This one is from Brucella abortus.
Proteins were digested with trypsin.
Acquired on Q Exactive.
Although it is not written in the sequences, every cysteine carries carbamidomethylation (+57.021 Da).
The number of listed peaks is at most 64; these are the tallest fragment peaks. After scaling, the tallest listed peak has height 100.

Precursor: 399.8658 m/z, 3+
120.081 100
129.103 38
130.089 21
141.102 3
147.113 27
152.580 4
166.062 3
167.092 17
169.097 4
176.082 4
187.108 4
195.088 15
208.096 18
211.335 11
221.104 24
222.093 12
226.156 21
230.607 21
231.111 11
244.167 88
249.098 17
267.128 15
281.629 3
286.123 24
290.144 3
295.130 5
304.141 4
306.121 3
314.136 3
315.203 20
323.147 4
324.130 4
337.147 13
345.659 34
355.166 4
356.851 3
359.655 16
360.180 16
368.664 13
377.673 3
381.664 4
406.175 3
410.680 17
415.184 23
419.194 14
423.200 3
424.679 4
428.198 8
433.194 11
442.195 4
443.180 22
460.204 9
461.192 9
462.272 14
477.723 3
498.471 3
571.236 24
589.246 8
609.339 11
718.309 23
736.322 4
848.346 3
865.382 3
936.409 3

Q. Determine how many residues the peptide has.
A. Peptide length = 10 residues.

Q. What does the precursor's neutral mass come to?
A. 1196.576 Da, found by subtracting 1.00728 from the m/z and multiplying the difference by 3.

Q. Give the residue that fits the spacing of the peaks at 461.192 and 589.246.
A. Gap of 128.054 observed, consistent with residue mass 128.059 for glutamine (Q).

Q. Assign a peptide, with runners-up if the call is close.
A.
1. EHGHQFFAPK (99%)

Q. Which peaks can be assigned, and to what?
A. {"immonium F": 120.081, "y1-H2O": 129.103, "int(AP-CO)": 141.102, "y1": 147.113, "int(HG-CO)": 167.092, "int(AP)": 169.097, "int(HG)": 195.088, "b4-H2O++": 222.093, "y2-H2O": 226.156, "y2": 244.167, "b2-H2O": 249.098, "b5-H2O++": 286.123, "b5++": 295.130, "b3-H2O": 306.121, "y3": 315.203, "int(GHQ)": 323.147, "b3": 324.130, "y9+++": 356.851, "b6-H2O++": 359.655, "b6++": 368.664, "b7-H2O++": 433.194, "b7++": 442.195, "b4-H2O": 443.180, "int(HGHQ)": 460.204, "b4": 461.192, "y4": 462.272, "b8++": 477.723, "b5-H2O": 571.236, "b5": 589.246, "y5": 609.339, "b6-H2O": 718.309, "b6": 736.322, "b7-H2O": 865.382, "b8-H2O": 936.409}